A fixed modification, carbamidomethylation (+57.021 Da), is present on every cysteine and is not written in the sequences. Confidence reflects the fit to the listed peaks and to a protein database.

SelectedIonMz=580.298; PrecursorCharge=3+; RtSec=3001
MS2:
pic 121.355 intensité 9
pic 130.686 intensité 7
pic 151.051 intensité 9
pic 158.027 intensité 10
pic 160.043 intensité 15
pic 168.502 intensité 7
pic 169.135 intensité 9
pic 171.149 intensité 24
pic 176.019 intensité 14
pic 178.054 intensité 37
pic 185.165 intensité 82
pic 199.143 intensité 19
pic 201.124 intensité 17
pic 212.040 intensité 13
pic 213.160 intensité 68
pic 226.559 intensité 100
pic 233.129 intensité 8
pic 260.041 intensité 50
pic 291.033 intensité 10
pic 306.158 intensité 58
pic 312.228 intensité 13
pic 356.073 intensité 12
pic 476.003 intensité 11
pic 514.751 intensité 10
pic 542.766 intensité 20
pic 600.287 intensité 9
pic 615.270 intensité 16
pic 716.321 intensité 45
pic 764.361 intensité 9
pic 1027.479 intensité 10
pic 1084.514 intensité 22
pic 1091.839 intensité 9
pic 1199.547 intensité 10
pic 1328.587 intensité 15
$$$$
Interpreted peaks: 306.158 = y2; 615.270 = y5; 716.321 = y6; 1027.479 = y9; 1084.514 = y10; 542.766 = y10++; 1199.547 = y11; 600.287 = y11++; 1328.587 = y12; 213.160 = b2; 312.228 = b3; 185.165 = a2; 171.149 = int(VV-CO); 199.143 = int(VV)
Top hit: VLVVEDGPTLTHGDMR, confident
Formula: C74H123N21O25S | Calculated monoisotopic mass: 1737.8720 Da | Bond coverage: 9 of 15 | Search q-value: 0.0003

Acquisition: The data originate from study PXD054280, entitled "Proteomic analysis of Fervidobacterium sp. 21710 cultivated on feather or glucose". The study asks which enzymes the thermophilic anaerobic bacterium Fervidobacterium sp. 21710 uses to degrade chicken feather keratin. Cells were grown with feather or glucose as sole carbon source, and both the cellular proteome and the exoproteome were analysed by label-free shotgun proteomics and compared between feather and glucose cultures. Recorded for this sample: organism: Fervidobacterium sp; strain: DSM 21710; genome: CP126500. The protein sample was treated with trypsin for digestion. Spectrometer: Orbitrap Exploris 480.